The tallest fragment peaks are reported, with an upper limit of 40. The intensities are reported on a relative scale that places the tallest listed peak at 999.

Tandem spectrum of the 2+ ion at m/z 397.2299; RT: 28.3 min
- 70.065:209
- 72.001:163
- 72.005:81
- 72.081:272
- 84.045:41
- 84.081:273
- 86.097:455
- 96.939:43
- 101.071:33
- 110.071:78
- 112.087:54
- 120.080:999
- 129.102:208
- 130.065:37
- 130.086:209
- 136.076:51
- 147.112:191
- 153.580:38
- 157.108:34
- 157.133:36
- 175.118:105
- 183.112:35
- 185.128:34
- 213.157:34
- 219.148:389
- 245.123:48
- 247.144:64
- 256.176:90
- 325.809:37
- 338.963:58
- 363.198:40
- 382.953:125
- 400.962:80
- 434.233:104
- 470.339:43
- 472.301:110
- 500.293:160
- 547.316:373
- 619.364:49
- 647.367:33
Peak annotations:
175.118 y1 +R
363.198 y3 +TS
434.233 y4 +A
547.316 y5 +L
247.144 b2 +FV
157.108 y1-H2O
245.123 y2-NH3
219.148 a2
157.133 int(LA-CO)
185.128 int(LA)
213.157 int(VL)
72.081 imm V
86.097 imm L/I
112.087 imm R-NH3
120.080 imm F
Best hit: FVLATSR - 98%
Modified residues: none
Elemental formula: C36H60N10O10
Monoisotopic mass: 792.4494 Da
Precursor error: -5.2 ppm
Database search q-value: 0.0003
Source protein: Sulfatase-modifying factor enzyme-like domain-containing protein (NITMOv2_4541, A0A0K2GJ04)
Organism: Nitrospira moscoviensis

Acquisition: In terms of species, the sample is from Nitrospira moscoviensis. The sample: run type: fraction series; strain: M-1; genome: NZ_CP011801.1; material: cells; medium: NOB mineral salts medium with nitrite; setting: membrane bioreactor, steady state; extract: soluble protein fraction, high pH reversed-phase fractionated; fraction: high pH fraction 8. Digestion enzyme: trypsin. Which instrument? Q Exactive.